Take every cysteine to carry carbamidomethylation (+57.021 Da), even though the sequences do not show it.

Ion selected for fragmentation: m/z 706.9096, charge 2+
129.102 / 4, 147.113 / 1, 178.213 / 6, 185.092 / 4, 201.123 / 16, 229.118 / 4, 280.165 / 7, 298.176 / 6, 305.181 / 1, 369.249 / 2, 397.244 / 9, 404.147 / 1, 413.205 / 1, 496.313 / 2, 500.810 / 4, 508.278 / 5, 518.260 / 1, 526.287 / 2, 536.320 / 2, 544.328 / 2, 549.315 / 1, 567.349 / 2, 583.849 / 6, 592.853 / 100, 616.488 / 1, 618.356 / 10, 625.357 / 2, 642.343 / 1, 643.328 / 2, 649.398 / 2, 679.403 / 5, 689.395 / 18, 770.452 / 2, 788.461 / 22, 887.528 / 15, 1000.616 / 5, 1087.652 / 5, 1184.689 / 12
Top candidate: DIPSLVVAGQKGTK
P(correct): 99%
Other possibilities: none found
PTMs: none | Chemical formula: C62H109N17O20 | Theoretical neutral mass: 1411.8035 Da | Error: +0.8 ppm | Intensity explained: 90% | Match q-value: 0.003 | Order taken from the database: G9-K11, G12-T13
Assigned peaks:
129.102 / 4 "y1-H2O+", 147.113 / 1 "y1+", 178.213 / 6 "n/a", 185.092 / 4 "int(PS)", 201.123 / 16 "a2+", 229.118 / 4 "b2+", 280.165 / 7 "n/a", 298.176 / 6 "a3+", 305.181 / 1 "y3+", 369.249 / 2 "n/a", 397.244 / 9 "int(PSLV)", 404.147 / 1 "n/a", 413.205 / 1 "b4+", 496.313 / 2 "int(PSLVV)", 500.810 / 4 "y10++", 508.278 / 5 "b5-H2O+", 518.260 / 1 "n/a", 526.287 / 2 "b5+", 536.320 / 2 "n/a", 544.328 / 2 "y11++", 549.315 / 1 "n/a", 567.349 / 2 "int(PSLVVA)", 583.849 / 6 "y12-H2O++", 592.853 / 100 "y12++", 616.488 / 1 "n/a", 618.356 / 10 "y6+", 625.357 / 2 "b6+", 642.343 / 1 "n/a", 643.328 / 2 "n/a", 649.398 / 2 "y13++", 679.403 / 5 "n/a", 689.395 / 18 "y7+", 770.452 / 2 "y8-H2O+", 788.461 / 22 "y8+", 887.528 / 15 "y9+", 1000.616 / 5 "y10+", 1087.652 / 5 "y11+", 1184.689 / 12 "y12+"

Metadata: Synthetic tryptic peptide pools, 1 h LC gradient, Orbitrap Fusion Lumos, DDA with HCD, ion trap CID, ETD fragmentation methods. Method used for fragmentation: HCD. Source: synthetic peptides.